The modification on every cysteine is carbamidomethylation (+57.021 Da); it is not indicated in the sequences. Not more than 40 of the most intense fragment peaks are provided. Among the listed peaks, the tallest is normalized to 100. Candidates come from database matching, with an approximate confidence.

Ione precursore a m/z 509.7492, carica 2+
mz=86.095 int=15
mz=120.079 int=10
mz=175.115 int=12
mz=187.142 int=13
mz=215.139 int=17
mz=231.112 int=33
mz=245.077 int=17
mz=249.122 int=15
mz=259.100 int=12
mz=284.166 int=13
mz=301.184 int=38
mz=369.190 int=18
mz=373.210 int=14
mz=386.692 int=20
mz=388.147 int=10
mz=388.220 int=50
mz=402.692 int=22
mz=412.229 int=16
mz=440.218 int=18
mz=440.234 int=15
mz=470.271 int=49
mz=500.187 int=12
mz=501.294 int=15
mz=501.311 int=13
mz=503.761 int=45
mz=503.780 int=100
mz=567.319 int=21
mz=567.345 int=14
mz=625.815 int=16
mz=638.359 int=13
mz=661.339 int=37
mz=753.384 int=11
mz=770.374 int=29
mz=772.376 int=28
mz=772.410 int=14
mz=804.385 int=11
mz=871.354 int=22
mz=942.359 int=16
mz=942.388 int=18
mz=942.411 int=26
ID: EDLCISPGK
Match probability: 99%
Could also be: nothing close
Calculated mass: 1017.4801 Da
Precursor error: +3.7 ppm
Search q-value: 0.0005
From protein: Exosome complex component RRP43 (EXOSC8, Q96B26)
Protein positions: 122-130
Residues whose order the peaks leave open: E1-D2, P7-K9
Fragment matches: 388.22 [y4] | 301.18 [y3] | 661.34 [y6] | 245.08 [b2] | 86.10 [imm. L/I] | 284.17 [y3-NH3] | 501.31 [y5] | 500.19 [b4-H2O]

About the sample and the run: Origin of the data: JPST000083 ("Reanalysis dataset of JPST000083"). The sample originates from Homo sapiens. Recorded for this sample: strain: 414C2 induced pluripotent stem cell line; material: cells. Enzyme used for proteolysis: trypsin. Data acquired on TripleTOF 5600.